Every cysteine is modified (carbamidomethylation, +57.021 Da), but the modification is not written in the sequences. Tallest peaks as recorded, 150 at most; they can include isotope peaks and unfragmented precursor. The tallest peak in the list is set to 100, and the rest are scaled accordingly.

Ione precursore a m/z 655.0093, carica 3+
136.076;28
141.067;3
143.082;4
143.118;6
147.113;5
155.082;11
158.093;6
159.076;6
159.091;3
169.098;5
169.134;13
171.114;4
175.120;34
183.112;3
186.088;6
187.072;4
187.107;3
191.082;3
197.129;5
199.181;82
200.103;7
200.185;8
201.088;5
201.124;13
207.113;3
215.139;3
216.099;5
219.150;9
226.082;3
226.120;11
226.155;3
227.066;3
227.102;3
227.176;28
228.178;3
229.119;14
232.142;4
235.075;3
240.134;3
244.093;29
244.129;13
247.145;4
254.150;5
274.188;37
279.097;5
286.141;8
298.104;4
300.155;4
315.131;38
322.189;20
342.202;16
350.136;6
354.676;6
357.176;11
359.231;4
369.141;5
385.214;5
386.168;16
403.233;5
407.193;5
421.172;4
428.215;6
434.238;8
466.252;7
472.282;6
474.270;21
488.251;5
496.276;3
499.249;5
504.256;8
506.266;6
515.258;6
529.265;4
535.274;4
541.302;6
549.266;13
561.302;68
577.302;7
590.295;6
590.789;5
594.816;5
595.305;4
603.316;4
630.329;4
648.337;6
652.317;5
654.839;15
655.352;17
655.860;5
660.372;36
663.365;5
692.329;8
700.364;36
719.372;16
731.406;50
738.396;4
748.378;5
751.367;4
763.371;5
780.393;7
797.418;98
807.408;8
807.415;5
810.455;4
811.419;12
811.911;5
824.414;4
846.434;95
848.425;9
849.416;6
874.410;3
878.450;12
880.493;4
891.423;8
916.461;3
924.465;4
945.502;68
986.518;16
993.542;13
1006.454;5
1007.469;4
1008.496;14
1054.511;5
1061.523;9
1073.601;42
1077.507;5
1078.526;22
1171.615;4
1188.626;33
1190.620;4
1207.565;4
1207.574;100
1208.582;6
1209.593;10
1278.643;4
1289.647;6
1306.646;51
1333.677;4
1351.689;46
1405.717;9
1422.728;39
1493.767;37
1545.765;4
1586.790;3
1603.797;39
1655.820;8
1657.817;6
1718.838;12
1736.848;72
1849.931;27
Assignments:
| m/z | ion |
|---|---|
| 175.12 | y1 +R |
| 274.19 | y2 +V |
| 403.23 | y3 +E |
| 474.27 | y4 +A |
| 561.30 | y5 +S |
| 660.37 | y6 +V |
| 731.41 | y7 +A |
| 846.43 | y8 +D |
| 945.50 | y9 +V |
| 1073.60 | y10 +K |
| 1188.63 | y11 +D |
| 594.82 | y11++ |
| 1351.69 | y12 +Y |
| 1422.73 | y13 +A |
| 1493.77 | y14 +A |
| 811.42 | y15++ +Q |
| 1736.85 | y16 +D |
| 1849.93 | y17 +L |
| 227.18 | b2 +LL |
| 342.20 | b3 +D |
| 541.30 | b5 +QA |
| 158.09 | y1-NH3 |
| 1333.68 | y12-H2O |
| 1603.80 | y15-H2O |
| 1718.84 | y16-H2O |
| 916.46 | y17-H2O++ |
| 595.31 | b6-NH3 |
| 199.18 | a2 |
| 141.07 | int(SA-H2O) |
| 143.08 | int(AA) |
| 143.12 | int(AV-CO) |
| 159.08 | int(SA) |
| 169.10 | int(VS-H2O) |
| 171.11 | int(AV) |
| 187.07 | int(DA) |
| 187.11 | int(VS) |
| 200.10 | int(QA) |
| 201.09 | int(AE) |
| 201.12 | int(LD-CO) |
| 216.10 | int(DQ-CO) |
| 229.12 | int(LD) |
| 244.09 | int(DQ) |
| 244.13 | int(DK) |
| 279.10 | int(YD) |
| 286.14 | int(VDA) |
| 300.16 | int(AEV) |
| 315.13 | int(DQA) |
| 350.14 | int(AYD) |
| 357.18 | int(LDQ) |
| 386.17 | int(DQAA) |
| 407.19 | int(YDK) |
| 421.17 | int(AAYD) |
| 428.22 | int(LDQA) |
| 506.27 | int(YDKV) |
| 136.08 | Imm-Y |
| 200.19 | a2 isotope |
| 228.18 | b2 isotope |
Best candidate: LLDQAAYDKVDAVSAEVR (confidence 99%)
Modifications: none; Formula: C85H139N23O30; Precursor mass error: +0.1 ppm; Share of listed intensity explained: 58%; Bond coverage: 17 of 17; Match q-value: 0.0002; Protein: Glutamate-1-semialdehyde 2,1-aminomutase (hemL2, A0ABY3Z3R8); Protein positions: 320-337; Species: Streptomyces rimosus; Neutral mass: 1962.006 Da; Order not fixed by the main ion series: none

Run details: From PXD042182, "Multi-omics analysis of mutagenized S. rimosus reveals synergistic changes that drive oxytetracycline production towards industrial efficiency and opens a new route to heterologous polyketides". Organism of origin: Streptomyces rimosus subsp. rimosus. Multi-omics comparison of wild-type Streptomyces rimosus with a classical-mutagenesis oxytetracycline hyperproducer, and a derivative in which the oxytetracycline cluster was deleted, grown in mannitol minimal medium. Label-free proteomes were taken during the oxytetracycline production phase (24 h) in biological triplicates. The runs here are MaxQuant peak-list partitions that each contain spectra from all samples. Proteolytic enzyme: trypsin. The experiment used Q Exactive HF as its mass spectrometer. The software merged each recognised isotope cluster into one peak at charge 1.